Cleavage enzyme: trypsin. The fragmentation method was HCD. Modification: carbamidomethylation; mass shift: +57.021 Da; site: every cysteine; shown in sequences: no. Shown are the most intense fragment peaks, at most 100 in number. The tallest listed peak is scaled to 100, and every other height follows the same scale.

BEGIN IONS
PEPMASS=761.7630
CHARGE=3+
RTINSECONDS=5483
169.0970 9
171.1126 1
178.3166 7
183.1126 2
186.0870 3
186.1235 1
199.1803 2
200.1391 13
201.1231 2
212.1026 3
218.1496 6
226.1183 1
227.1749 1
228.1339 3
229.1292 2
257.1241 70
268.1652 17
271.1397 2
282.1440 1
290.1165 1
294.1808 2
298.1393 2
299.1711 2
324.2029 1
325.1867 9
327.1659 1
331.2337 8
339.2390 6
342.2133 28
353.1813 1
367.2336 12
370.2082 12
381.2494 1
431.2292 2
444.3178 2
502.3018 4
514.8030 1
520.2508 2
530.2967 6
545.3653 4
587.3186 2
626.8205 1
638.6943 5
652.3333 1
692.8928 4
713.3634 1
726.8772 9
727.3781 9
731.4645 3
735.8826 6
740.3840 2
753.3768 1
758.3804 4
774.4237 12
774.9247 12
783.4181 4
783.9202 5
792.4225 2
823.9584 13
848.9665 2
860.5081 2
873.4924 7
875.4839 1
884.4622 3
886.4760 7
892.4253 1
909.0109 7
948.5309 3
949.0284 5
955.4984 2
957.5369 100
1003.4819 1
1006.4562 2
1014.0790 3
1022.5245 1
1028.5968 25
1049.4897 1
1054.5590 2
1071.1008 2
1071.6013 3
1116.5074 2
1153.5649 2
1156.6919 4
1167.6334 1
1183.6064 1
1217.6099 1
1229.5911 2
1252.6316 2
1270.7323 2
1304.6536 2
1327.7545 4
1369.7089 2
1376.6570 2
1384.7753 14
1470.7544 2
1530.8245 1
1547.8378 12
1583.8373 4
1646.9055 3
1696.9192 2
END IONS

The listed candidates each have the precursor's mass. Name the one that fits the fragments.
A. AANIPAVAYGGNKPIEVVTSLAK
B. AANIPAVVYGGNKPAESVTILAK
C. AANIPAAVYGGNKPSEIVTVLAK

Answer: B (AANIPAVVYGGNKPAESVTILAK).

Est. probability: 99%
Peak labels: y19^2+ = 957.54; b3 = 257.12; a4 = 342.21; y10 = 1028.60; PAV internal = 268.17; y14 = 1384.78; y2-H2O = 200.14; y16^2+ = 823.96; b4 = 370.21; y15^2+ iso1 = 774.92; y15 = 1547.84; PAVV internal = 367.23; y15^2+ = 774.42; NIP internal = 325.19; PA internal = 169.10; y3 = 331.23; y17^2+ = 873.49; y18^2+ = 909.01; PAVVY internal = 530.30; y2 = 218.15; y19-NH3^2+ = 949.03; y14^2+ = 692.89; y13 = 1327.75; y11 = 1156.69; y5 = 545.37; y20^2+ = 1014.08; AN internal = 186.09; y21^2+ iso1 = 1071.60; y7 = 731.46; y19-H2O^2+ = 948.53; y16 = 1646.91; NI internal = 228.13; y4 = 444.32; a3 = 229.13; y2-NH3 = 201.12; y12 = 1270.73; IL-CO internal = 199.18; y21^2+ = 1071.10; y8 = 860.51; ANI internal = 299.17; PAVVYG internal = 587.32; PAE internal = 298.14; y10^2+ = 514.80; IPAV internal = 381.25; AV internal = 171.11; IL internal = 227.17; b4-NH3 = 353.18; y15-NH3 = 1530.82